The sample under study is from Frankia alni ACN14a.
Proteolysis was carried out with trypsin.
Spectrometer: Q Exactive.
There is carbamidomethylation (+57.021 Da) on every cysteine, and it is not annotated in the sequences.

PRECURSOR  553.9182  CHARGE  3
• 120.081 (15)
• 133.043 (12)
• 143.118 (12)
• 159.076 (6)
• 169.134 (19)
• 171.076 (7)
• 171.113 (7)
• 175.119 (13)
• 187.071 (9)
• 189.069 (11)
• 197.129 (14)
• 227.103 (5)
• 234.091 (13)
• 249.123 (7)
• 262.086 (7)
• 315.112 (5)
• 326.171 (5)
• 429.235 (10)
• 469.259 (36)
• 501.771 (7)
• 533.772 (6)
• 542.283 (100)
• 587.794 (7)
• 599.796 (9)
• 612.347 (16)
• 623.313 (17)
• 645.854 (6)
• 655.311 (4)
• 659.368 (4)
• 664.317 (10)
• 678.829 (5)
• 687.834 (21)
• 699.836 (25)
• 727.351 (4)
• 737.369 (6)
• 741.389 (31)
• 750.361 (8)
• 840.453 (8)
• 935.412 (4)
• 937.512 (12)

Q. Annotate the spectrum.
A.
- y1 +R, 175.119
- y6^2, 429.235
- y8^2 +PE, 542.283
- y9^2 +D, 599.796
- y10^2 +E, 664.317
- y11^2 +A, 699.836
- y12^2 +T, 750.361
- b2 +CT, 262.086
- y5-NH3, 727.351
- y8-NH3^2, 533.772
- y10-H2O^2, 655.311
- b3-H2O, 315.112
- a1, 133.043
- a2, 234.091
- internal PE, 227.103

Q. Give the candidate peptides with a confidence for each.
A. CTAEDPELYSYRR
Chance of being right: 0.99
Apparently also in the isolation window: AVPVEGPSPVR/2 at m/z 554.31, with b2 171.113, y6 612.347, y7 741.389, y8 840.453, y9 937.512